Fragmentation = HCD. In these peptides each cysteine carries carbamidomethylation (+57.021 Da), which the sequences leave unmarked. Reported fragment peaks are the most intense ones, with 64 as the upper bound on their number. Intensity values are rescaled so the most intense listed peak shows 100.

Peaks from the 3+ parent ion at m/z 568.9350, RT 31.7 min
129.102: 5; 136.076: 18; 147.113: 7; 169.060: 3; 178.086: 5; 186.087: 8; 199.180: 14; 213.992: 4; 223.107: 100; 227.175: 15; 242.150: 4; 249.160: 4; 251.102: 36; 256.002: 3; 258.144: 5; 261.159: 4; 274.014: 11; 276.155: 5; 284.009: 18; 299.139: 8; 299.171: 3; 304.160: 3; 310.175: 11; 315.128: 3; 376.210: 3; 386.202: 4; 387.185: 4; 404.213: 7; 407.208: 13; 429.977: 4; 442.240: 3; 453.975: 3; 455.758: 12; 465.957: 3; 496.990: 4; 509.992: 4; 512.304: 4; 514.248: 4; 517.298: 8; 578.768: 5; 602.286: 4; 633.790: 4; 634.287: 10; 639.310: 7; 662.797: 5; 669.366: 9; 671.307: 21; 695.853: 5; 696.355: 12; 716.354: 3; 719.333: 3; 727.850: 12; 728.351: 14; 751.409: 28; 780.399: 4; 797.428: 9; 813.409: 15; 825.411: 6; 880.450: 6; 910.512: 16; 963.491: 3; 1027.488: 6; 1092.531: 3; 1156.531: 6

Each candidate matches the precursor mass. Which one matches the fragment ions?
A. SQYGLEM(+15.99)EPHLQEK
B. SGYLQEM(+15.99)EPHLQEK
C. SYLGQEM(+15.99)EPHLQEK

Option C. b and y ions matched: 11 for A, 11 for B and 14 for C.

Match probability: 99%
Peak labels: y1-H2O = 129.102 | Y immonium = 136.076 | y1 = 147.113 | int. GQ = 186.087 | a2 = 223.107 | int. LQ = 242.150 | b2 = 251.102 | y2-H2O = 258.144 | y2 = 276.155 | int. LGQ = 299.171 | int. GQE = 315.128 | y6^2 = 376.210 | y3-H2O = 386.202 | y3-NH3 = 387.185 | y3 = 404.213 | y8^2 = 514.248 | y4 = 517.298 | y9^2 = 578.768 | y10-H2O^2 = 633.790 | y10-NH3^2 = 634.287 | y11-CH4SO^2 = 639.310 | y11-NH3^2 = 662.797 | y11^2 = 671.307 | y12-CH4SO^2 = 695.853 | y12-NH3^2 = 719.333 | y12^2 = 727.850 | y12^2+i = 728.351 | y6 = 751.409 | y7 = 880.450 | y8-CH4SO = 963.491 | y8 = 1027.488 | y9-CH4SO = 1092.531 | y9 = 1156.531